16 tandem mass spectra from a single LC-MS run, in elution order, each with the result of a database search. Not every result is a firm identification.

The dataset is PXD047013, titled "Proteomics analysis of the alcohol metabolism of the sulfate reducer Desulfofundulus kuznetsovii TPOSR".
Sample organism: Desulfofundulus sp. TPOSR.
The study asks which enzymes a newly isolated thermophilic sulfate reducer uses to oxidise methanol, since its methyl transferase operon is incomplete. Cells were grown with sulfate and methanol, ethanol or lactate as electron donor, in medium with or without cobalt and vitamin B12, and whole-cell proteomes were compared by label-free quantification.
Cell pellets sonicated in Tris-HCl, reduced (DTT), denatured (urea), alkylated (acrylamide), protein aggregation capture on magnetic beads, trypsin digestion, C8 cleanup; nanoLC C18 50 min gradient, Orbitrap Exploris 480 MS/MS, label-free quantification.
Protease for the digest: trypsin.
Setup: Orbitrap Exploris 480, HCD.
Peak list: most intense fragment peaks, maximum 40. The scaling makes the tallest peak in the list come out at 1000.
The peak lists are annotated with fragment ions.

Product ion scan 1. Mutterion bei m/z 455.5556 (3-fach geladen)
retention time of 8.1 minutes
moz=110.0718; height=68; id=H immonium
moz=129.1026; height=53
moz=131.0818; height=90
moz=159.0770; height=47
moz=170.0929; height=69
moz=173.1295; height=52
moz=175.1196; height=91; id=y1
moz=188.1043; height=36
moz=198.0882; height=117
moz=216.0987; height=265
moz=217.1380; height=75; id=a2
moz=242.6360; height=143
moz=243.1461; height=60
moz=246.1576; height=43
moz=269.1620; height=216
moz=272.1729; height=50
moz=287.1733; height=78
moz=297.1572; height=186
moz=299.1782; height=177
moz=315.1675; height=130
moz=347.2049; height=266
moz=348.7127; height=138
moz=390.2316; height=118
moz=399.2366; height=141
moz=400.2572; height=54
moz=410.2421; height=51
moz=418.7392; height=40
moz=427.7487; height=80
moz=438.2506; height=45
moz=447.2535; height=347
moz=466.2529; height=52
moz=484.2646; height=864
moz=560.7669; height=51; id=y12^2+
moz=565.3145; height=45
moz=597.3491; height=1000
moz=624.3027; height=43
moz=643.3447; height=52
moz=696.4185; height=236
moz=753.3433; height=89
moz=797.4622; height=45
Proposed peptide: MIAAGAAAHSDHGR (weak)
Neutral mass: 1363.645 Da

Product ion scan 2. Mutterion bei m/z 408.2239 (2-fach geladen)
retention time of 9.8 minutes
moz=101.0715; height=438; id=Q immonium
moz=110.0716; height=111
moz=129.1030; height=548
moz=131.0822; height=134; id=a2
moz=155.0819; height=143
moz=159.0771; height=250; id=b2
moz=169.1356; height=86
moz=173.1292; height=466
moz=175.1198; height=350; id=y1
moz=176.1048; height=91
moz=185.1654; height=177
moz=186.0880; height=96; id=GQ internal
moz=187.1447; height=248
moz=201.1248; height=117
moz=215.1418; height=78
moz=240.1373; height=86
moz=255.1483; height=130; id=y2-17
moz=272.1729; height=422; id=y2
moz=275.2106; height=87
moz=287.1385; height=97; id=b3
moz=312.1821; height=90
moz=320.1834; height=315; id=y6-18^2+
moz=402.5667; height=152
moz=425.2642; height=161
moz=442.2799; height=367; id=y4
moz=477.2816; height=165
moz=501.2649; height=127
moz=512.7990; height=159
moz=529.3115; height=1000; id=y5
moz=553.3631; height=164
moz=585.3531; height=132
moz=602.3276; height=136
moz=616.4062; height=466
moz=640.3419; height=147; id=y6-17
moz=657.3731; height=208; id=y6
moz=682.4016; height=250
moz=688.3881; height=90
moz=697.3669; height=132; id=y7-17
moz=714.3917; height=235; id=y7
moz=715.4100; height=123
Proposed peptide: TGQSGLPR (very strong)
Modifications: none; Monoisotopic mass: 814.4297 Da; Explained intensity: 49%; Neutral mass: 814.433 Da

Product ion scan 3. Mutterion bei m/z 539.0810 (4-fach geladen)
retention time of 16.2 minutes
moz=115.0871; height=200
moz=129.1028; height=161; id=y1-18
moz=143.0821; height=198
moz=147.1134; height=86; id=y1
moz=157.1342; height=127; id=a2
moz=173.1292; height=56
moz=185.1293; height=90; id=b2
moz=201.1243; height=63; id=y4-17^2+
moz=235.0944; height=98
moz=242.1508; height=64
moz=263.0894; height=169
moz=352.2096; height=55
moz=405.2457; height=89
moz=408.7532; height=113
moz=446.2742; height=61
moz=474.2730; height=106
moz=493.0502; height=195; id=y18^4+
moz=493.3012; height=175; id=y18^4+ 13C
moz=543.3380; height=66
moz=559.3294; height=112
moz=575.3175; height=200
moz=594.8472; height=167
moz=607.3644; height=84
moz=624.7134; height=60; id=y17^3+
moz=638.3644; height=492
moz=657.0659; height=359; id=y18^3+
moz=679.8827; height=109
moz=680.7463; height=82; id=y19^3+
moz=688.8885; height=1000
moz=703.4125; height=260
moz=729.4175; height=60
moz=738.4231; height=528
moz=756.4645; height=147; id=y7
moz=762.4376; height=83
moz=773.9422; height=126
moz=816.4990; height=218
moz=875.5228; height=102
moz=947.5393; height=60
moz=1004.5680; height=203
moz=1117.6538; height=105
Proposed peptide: IAPGVITRKPVHQPLQTGLK (strong)
Modifications: none; Monoisotopic mass: 2152.2844 Da; Explained intensity: 23%; Neutral mass: 2152.295 Da

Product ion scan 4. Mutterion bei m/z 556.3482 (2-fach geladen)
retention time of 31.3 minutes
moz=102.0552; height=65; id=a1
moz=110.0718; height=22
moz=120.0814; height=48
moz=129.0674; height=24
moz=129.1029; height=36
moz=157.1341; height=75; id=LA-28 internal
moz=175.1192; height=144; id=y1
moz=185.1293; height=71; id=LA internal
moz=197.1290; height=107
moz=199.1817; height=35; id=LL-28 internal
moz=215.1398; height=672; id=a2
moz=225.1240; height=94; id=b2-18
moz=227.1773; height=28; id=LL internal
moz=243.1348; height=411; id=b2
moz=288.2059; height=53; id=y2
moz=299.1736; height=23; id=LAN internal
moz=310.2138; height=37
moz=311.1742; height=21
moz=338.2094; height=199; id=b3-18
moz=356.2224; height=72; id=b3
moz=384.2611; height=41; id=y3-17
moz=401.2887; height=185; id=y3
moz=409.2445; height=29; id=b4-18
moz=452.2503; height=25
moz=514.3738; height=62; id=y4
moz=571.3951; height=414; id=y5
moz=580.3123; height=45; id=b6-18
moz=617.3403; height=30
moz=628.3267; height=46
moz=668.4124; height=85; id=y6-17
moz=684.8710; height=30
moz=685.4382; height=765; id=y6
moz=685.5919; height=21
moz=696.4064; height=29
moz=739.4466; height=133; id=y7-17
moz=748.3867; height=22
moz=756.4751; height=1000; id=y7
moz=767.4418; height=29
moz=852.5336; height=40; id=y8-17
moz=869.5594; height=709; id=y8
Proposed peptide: ELLANGILIR (very strong)
Modifications: none; Monoisotopic mass: 1110.6761 Da; Explained intensity: 91%; Neutral mass: 1110.682 Da

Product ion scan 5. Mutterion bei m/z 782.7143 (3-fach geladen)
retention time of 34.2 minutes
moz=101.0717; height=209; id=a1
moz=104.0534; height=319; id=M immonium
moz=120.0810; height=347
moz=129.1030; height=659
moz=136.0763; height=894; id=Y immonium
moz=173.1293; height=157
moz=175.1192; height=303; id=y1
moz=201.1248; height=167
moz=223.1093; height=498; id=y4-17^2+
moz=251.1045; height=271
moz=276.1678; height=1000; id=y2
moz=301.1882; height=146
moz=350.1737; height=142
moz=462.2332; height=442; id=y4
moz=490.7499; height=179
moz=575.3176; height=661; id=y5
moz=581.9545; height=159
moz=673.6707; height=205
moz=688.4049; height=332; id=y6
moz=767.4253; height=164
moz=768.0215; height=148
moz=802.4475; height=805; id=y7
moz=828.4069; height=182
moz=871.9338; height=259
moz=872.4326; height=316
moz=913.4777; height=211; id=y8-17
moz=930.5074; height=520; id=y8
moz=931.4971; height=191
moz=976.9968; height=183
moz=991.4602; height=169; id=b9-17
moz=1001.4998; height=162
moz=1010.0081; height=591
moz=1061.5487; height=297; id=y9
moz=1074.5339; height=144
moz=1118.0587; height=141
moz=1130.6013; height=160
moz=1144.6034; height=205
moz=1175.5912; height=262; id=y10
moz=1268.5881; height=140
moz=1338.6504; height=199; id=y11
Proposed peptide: QGKLGVM(+15.99)DYYNMQNLLADTR (very strong)
Modifications: oxidation on M7; Monoisotopic mass: 2345.1144 Da; Explained intensity: 57%; Neutral mass: 2345.121 Da

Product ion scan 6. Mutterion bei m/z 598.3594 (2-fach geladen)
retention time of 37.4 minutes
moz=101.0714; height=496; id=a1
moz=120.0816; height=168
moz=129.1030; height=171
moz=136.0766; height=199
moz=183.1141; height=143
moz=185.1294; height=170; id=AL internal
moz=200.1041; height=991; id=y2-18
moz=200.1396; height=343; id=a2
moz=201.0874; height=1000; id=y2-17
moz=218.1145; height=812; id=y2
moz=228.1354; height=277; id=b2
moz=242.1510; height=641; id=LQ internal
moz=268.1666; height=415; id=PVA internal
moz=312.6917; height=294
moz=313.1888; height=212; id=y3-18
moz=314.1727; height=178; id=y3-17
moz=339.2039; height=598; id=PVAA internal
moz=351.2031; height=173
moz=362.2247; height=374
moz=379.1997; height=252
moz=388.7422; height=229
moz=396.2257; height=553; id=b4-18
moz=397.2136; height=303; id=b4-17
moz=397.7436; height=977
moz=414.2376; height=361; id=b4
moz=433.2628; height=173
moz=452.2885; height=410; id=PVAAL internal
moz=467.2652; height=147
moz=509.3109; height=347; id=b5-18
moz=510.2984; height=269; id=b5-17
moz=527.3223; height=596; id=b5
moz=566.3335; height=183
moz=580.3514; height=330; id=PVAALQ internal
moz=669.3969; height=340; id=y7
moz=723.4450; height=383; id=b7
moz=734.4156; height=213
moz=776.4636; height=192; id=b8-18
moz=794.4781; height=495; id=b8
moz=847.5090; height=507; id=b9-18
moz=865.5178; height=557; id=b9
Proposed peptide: QVSVIPVAALQA (very strong)
Modifications: none; Monoisotopic mass: 1194.6972 Da; Explained intensity: 76%; Neutral mass: 1194.704 Da

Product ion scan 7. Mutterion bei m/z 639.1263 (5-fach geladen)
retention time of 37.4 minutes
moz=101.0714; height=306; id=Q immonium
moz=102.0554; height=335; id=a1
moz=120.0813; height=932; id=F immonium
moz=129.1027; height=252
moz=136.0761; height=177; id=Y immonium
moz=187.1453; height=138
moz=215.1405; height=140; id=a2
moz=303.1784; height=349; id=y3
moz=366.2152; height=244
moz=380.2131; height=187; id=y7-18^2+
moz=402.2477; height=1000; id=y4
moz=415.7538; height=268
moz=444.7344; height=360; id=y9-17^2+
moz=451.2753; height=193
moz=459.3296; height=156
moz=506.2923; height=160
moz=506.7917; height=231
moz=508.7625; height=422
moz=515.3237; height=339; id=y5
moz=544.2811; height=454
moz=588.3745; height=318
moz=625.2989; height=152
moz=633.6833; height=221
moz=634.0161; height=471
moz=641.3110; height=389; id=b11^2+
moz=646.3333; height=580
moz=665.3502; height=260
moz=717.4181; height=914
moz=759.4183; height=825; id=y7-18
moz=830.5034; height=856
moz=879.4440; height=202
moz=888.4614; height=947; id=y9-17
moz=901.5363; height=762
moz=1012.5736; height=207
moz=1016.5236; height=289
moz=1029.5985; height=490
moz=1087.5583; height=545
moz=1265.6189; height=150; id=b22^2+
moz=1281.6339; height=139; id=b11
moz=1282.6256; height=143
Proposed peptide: ELAKHVMEDLDPDFYQKINAGDFIVAGR (weak)
Neutral mass: 3190.595 Da

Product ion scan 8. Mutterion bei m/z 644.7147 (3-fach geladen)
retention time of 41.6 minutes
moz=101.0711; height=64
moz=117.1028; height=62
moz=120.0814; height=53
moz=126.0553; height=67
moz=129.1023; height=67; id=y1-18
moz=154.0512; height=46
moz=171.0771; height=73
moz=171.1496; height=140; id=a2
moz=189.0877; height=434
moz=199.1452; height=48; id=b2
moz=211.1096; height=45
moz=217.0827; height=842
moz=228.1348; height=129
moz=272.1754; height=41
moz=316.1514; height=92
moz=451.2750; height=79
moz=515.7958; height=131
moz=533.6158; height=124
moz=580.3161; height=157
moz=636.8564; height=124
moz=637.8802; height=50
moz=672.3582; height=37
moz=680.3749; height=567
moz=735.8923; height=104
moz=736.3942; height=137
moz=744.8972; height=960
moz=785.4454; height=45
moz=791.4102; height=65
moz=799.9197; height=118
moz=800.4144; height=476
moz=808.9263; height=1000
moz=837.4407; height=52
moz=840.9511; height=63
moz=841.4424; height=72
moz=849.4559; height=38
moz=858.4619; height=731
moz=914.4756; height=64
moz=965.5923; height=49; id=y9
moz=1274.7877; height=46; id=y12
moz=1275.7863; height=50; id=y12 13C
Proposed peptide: VVGVESSPVLAVLVEHGLK (weak)
Neutral mass: 1931.122 Da

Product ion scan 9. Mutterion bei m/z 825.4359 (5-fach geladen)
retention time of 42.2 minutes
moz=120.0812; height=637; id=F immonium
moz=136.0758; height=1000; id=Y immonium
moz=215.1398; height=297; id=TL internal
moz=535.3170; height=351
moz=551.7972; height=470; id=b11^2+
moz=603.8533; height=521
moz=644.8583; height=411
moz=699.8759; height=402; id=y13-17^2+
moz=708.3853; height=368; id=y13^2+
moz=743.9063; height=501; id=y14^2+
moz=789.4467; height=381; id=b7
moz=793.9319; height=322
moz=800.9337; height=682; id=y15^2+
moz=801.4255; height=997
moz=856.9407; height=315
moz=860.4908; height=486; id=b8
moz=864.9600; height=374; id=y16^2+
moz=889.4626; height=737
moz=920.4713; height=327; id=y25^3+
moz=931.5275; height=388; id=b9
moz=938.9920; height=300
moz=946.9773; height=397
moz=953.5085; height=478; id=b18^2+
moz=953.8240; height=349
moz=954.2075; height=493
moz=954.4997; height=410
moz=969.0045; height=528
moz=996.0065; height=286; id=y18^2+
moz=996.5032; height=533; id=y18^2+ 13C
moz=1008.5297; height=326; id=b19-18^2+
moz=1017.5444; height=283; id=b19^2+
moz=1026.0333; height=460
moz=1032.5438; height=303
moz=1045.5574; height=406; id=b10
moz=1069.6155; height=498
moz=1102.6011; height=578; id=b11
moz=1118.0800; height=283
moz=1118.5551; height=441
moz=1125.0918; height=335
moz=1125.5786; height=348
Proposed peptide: KGFLETLAANGYVEGKNLQVDFQNAQGDQSTLQAIARK (strong)
Modifications: none; Monoisotopic mass: 4122.1134 Da; Explained intensity: 51%; Neutral mass: 4122.143 Da

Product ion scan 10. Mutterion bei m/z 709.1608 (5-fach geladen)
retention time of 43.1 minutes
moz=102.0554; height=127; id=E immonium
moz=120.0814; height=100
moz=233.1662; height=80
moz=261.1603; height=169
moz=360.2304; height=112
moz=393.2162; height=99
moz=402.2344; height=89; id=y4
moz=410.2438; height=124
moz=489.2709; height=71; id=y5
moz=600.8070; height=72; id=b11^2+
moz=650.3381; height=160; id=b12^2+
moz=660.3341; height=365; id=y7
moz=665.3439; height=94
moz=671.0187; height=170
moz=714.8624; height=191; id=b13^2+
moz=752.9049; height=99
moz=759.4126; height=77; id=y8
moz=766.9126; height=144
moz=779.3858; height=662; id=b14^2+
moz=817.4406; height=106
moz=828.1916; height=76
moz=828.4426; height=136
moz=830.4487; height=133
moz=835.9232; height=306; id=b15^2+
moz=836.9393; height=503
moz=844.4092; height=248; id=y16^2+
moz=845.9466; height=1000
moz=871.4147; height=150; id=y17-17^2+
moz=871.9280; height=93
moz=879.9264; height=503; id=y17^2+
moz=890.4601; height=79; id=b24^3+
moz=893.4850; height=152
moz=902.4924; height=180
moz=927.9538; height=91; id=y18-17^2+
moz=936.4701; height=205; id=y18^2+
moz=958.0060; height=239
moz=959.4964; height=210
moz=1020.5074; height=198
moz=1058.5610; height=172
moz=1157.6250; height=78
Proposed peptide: IREAKGDLMDAVEEILAETNRENANVGNSPSAK (strong)
Modifications: none; Monoisotopic mass: 3540.7478 Da; Explained intensity: 43%; Neutral mass: 3540.768 Da

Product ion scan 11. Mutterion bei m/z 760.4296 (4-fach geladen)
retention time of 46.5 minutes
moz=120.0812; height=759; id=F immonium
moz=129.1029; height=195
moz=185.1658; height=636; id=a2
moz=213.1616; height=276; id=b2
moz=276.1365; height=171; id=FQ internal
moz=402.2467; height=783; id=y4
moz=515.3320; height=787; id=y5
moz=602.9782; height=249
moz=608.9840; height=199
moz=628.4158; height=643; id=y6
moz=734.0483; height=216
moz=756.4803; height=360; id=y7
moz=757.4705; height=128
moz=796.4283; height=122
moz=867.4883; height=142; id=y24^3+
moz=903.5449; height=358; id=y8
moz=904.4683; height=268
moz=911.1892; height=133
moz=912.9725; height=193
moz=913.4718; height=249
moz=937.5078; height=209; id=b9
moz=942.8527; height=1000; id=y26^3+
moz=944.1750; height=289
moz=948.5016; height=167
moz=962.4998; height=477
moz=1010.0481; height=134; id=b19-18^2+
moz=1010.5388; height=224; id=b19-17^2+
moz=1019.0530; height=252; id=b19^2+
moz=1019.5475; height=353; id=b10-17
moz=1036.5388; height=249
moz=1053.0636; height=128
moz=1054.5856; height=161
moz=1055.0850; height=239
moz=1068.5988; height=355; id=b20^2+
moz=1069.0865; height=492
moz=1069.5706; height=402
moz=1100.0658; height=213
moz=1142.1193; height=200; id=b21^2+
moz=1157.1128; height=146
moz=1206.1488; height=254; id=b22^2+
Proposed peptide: LVPEGVEGRVPYRGPLSETVFQLIGGLR (strong)
Modifications: none; Monoisotopic mass: 3037.6713 Da; Explained intensity: 62%; Neutral mass: 3037.689 Da

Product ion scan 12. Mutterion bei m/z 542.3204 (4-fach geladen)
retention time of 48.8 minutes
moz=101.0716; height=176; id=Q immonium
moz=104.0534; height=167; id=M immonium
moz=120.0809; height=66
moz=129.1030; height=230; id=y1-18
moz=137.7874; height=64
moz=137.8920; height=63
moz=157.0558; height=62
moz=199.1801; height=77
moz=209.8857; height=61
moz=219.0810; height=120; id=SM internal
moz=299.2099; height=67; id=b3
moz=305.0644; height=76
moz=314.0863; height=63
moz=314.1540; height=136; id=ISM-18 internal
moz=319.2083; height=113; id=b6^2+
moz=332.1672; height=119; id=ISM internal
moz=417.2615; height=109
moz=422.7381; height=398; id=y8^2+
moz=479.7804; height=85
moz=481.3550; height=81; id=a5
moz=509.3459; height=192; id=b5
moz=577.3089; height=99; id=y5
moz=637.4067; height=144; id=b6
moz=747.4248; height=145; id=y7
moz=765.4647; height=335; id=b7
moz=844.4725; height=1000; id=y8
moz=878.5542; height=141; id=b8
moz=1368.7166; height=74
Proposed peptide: KLGPIQQIISMIPGLGNMKK (strong)
Modifications: none; Monoisotopic mass: 2165.2428 Da; Explained intensity: 82%; Neutral mass: 2165.252 Da

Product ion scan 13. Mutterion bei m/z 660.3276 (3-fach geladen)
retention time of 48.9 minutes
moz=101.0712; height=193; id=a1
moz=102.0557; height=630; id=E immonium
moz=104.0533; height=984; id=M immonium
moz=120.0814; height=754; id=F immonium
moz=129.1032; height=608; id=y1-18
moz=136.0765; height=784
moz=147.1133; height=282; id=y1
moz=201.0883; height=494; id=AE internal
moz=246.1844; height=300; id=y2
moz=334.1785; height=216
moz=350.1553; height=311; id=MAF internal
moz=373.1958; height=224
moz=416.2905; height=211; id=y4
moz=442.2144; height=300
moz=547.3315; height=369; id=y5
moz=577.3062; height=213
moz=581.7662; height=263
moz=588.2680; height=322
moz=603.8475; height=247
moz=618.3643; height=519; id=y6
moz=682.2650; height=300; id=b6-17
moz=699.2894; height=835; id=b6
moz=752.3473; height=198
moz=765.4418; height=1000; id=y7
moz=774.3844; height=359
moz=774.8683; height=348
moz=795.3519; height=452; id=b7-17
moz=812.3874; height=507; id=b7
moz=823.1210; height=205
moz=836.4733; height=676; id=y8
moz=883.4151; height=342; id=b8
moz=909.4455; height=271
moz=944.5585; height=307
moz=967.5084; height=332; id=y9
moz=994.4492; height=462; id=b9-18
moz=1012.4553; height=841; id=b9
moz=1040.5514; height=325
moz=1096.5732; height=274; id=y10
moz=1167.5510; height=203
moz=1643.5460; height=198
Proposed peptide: QPSEEQLAEMAFAMAVVK (very strong)
Modifications: none; Monoisotopic mass: 1977.9540 Da; Explained intensity: 70%; Neutral mass: 1977.961 Da

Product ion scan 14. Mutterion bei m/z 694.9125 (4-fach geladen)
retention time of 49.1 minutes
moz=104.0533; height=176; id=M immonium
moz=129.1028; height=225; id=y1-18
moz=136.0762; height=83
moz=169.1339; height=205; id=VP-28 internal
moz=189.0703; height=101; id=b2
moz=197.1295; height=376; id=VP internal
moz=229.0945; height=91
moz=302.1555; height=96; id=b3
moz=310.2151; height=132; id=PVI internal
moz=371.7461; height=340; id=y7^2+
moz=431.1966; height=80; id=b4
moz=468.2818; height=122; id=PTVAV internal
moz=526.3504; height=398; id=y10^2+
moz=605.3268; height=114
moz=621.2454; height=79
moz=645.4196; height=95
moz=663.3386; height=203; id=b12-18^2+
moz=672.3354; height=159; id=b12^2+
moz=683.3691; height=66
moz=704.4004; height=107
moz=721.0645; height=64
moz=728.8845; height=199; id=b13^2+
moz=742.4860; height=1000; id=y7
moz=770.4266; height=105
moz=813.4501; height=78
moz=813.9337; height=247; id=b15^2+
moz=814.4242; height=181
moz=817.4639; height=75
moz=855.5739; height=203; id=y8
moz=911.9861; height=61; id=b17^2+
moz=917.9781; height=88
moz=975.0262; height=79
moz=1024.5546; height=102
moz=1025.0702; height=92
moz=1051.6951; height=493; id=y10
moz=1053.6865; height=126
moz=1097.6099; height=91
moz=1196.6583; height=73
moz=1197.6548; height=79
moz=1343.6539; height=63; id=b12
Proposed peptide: MGIEVDVDRLSQLLGVPVIPTVAVKK (strong)
Modifications: none; Monoisotopic mass: 2775.5932 Da; Explained intensity: 72%; Neutral mass: 2775.621 Da

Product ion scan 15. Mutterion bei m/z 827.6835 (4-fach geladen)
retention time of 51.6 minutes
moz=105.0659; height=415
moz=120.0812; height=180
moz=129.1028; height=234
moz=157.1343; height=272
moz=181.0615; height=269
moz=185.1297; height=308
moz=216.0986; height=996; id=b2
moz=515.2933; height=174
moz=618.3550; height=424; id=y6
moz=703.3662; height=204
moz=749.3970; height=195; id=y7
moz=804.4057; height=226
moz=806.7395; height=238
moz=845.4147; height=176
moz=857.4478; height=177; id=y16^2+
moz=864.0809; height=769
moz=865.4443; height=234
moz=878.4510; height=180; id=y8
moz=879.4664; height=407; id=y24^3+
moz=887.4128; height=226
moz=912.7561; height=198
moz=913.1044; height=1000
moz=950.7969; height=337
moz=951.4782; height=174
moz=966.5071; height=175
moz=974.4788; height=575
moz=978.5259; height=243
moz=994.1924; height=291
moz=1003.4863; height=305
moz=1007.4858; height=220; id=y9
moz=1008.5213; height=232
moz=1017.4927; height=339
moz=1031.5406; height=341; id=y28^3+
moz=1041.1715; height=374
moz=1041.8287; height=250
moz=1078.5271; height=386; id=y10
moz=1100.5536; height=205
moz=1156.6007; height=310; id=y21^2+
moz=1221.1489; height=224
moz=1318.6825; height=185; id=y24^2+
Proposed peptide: SQLDIDPVQLEVTRHALQSVAEEMGATLTR (strong)
Modifications: none; Monoisotopic mass: 3306.6878 Da; Explained intensity: 30%; Neutral mass: 3306.705 Da

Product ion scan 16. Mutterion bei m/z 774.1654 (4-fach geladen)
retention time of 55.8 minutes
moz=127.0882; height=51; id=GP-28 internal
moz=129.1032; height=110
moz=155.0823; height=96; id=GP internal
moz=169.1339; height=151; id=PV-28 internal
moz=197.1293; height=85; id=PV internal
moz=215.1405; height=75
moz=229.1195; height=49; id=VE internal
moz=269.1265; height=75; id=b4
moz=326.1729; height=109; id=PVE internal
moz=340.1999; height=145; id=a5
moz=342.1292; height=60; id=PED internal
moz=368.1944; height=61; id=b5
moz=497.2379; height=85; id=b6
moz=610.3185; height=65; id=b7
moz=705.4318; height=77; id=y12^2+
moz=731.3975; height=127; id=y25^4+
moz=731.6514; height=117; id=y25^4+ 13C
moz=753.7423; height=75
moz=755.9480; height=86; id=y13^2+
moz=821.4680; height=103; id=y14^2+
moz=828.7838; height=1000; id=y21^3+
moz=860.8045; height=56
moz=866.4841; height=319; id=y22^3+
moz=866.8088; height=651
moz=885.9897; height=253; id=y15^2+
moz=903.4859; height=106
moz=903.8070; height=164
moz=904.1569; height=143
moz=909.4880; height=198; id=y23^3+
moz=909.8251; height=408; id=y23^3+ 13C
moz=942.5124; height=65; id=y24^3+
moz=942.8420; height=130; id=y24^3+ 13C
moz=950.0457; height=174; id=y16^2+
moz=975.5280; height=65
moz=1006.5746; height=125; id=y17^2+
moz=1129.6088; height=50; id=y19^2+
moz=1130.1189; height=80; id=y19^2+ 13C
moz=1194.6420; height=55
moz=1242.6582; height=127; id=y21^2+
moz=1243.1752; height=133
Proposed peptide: GGGPVELPEDMLKEMTGQLIAWRLPLSR (strong)
Modifications: none; Monoisotopic mass: 3092.6151 Da; Explained intensity: 73%; Neutral mass: 3092.632 Da